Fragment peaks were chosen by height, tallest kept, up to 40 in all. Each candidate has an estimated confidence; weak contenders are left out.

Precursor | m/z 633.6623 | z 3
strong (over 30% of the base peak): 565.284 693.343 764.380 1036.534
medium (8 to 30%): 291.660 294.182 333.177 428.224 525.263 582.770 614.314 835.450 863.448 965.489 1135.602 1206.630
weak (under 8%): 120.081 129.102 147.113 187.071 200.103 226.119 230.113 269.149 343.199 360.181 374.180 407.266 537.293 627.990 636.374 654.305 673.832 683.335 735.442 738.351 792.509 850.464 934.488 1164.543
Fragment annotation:
b_7 764.380
b_6 693.343
b_5 565.284
y_9 1036.534
y_8 965.489
y_10 1135.602
b_11^2 582.770
b_8 863.448
b_4 428.224
y_11 1206.630
y_2 294.182
a_8 835.450
b_10^2 525.263
y_5 636.374
y_1 147.113
b_7-NH3^2 374.180
y_7 850.464
b_14-NH3^2 738.351
y_3 407.266
b_9 934.488
int. AD 187.071
b_11 1164.543
prec-NH3^3 627.990
imm(F) 120.081
y_6 735.442
b_13-H2O^2 673.832
a_5 537.293
y_1-H2O 129.102
int. TQ 230.113
int. QA 200.103
int. TQI 343.199
Possible identities: {"RDGVHQAVADDVTQIFK": "firm, 99%"}
Mods: none; Chemical formula: C82H131N25O27; Calculated mass: 1897.9646 Da; Precursor error: +0.2 ppm; Observed mass: 1897.965 Da

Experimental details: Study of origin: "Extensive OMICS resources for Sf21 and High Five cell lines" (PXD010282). Species listed for the study: Spodoptera frugiperda and Trichoplusia ni. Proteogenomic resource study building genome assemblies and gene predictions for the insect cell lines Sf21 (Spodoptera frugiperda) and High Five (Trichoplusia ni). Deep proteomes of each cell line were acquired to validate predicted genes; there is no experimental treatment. Experimental condition: strain: High Five; material: cells; extract: tryptic peptides, high pH reversed-phase prefractionated; method: MaxQuant Andromeda peak list, HCD FTMS. Proteins were proteolysed with trypsin. Note that fragments of known charge are reported as if singly charged.